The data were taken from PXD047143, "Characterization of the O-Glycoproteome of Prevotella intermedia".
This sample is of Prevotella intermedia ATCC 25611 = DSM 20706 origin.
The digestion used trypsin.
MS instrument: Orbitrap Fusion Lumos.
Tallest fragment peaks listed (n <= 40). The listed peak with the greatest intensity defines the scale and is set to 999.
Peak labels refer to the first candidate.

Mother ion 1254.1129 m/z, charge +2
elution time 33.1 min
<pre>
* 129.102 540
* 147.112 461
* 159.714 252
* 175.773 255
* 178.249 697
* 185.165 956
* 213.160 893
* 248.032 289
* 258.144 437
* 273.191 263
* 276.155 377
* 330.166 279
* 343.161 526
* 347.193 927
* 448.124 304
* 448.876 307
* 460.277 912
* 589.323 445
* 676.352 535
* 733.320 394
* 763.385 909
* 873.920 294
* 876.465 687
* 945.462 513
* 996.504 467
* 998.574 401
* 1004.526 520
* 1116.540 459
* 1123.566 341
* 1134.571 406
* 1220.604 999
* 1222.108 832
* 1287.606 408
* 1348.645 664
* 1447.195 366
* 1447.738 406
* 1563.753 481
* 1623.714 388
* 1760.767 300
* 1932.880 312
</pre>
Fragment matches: 147.112: y1 | 276.155: y2 | 347.193: y3 | 460.277: y4 | 589.323: y5 | 676.352: y6 | 763.385: y7 | 876.465: y8 | 1004.526: y9 | 1220.604: y11 | 1348.645: y12 | 1447.738: y13 | 213.160: b2 | 945.462: b9 | 1116.540: b21++ | 129.102: y1-H2O | 258.144: y2-H2O | 330.166: y3-NH3 | 996.504: b10-CH4SO | 185.165: a2 | 1222.108: prec-CH4SO++ | 343.161: int DVQ
Call: VIVGADKM(+15.99)DDVQSEQLSSEIAEK
Chance of being right: 99%
Modified residues: oxidation on M8
Elemental formula: C104H175N27O42S
Matched intensity: 68%
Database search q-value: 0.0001
Protein: Ribonuclease Y (rny, A0A2G9IFU7)